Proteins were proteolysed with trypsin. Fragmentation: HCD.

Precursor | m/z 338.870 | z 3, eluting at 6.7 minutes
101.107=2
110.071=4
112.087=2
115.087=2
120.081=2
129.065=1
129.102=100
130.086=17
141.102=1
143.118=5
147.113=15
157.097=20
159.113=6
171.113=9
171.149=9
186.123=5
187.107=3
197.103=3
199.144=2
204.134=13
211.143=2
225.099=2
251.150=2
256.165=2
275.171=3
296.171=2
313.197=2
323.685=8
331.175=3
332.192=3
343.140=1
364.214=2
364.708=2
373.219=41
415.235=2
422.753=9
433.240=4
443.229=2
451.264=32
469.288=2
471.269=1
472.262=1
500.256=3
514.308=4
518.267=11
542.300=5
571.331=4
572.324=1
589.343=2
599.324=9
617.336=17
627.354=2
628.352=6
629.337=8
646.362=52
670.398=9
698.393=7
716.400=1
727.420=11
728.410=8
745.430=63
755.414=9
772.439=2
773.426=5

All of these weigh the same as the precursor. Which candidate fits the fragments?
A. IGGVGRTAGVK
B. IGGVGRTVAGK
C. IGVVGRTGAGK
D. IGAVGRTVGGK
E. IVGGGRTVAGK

IGVVGRTGAGK, candidate C.

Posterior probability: 90%
Assigned peaks: imm(K) = 101.107 | imm(R-NH3) = 112.087 | internal GA = 129.065 | y(1)-H2O = 129.102 | y(1)-NH3 = 130.086 | a(2) = 143.118 | y(1) = 147.113 | internal GV = 157.097 | b(2) = 171.113 | internal VV-CO = 171.149 | y(2)-H2O = 186.123 | y(2)-NH3 = 187.107 | internal VV = 199.144 | y(2) = 204.134 | internal GVV = 256.165 | y(3) = 275.171 | internal VGR = 313.197 | y(7) 2+ = 323.685 | y(4) = 332.192 | y(8)-H2O 2+ = 364.214 | y(8)-NH3 2+ = 364.708 | y(8) 2+ = 373.219 | y(9) 2+ = 422.753 | y(5) = 433.240 | y(10) 2+ = 451.264 | y(6)-H2O = 571.331 | y(6) = 589.343 | y(7)-H2O = 628.352 | y(7)-NH3 = 629.337 | y(7) = 646.362 | y(8)-H2O = 727.420 | y(8)-NH3 = 728.410 | y(8) = 745.430